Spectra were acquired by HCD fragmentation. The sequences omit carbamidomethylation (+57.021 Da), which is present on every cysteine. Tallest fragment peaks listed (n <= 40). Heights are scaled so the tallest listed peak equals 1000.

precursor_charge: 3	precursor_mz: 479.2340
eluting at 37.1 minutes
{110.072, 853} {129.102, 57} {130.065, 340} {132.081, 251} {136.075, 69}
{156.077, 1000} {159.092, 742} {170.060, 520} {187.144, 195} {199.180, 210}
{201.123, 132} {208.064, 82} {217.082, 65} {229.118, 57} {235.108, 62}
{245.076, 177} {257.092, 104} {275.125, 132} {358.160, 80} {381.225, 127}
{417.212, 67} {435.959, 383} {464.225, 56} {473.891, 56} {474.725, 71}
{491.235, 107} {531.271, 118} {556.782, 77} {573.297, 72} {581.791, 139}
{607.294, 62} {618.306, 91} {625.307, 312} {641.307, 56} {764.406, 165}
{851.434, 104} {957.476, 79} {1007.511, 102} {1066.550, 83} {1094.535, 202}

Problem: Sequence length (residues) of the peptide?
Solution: 11 residues long.

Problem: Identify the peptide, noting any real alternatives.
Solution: {"WSTIDRWPTHH": "near certain"}

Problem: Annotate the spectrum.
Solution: 156.077 (y1); 491.235 (y4); 417.212 (y6²⁺); 474.725 (y7²⁺); 531.271 (y8²⁺); 581.791 (y9²⁺); 625.307 (y10²⁺); 275.125 (y2-H2O); 464.225 (b7-H2O²⁺); 201.123 (int(ID-CO)); 229.118 (int(ID)); 110.072 (immonium H); 159.092 (immonium W)

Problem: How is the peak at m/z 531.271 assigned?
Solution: m/z 531.271 is identified as y8²⁺, representing the last 8 residues (IDRWPTHH), charge 2+.

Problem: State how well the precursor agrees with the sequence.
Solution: Since the calculated m/z is 479.2337, the error works out to +0.6 ppm.

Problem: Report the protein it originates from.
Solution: Ferrochelatase, mitochondrial (FECH, P22830), residues 221 to 231.